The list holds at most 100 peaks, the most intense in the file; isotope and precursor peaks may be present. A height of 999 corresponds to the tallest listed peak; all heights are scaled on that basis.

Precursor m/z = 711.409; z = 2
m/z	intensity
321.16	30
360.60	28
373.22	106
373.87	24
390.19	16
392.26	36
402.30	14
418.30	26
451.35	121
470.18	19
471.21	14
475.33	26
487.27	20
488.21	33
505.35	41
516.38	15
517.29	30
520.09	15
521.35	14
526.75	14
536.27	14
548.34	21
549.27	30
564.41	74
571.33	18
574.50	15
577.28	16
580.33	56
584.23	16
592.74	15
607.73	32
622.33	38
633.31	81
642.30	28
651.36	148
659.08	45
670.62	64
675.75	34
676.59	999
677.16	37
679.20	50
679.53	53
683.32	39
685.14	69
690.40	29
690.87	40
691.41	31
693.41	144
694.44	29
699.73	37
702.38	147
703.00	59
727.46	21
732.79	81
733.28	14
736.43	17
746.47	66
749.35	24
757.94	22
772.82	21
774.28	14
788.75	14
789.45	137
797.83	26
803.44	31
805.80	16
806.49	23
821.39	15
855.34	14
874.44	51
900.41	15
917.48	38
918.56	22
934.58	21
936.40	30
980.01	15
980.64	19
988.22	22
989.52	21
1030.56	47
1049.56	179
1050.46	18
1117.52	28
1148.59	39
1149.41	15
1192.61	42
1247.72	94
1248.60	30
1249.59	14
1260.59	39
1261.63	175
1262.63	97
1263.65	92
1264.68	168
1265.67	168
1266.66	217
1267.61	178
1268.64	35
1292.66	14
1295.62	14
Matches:
1. (+304.21)-SIQIGMDVVR (confident)
Modified residues: a TMTpro tag on the N-terminus
Molecular formula: C55[13C]7H109N15[15N]2O18S
Monoisotopic mass: 1420.8033 Da
Explained intensity: 38%
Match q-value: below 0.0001
Observed mass: 1420.803 Da
Fragment annotation: 373.22 y3, 488.21 y4, 676.59 y6, 789.45 y7, 1030.56 y9, 392.26 b1, 505.35 b2, 633.31 b3, 746.47 b4, 803.44 b5, 934.58 b6, 1049.56 b7, 1148.59 b8, 1247.72 b9, 487.27 b2-18, 702.38 precursor-18^2, 1050.46 b7 isotope, 1149.41 b8 isotope, 1248.60 b9 isotope

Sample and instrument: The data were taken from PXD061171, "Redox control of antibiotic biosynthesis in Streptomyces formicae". The origin of the sample is Streptomyces formicae. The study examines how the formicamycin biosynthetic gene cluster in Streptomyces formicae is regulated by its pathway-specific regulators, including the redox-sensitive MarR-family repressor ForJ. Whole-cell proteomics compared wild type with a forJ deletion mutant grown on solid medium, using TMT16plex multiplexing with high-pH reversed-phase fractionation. Conditions of this sample: material: whole-cell biomass; medium: SFM agar; time: 5 days growth. The digest was prepared with trypsin. The peptide ions were fragmented by CID; the mass spectrometer was Orbitrap Eclipse. Fragment masses are of low resolution, good to about 0.5 m/z.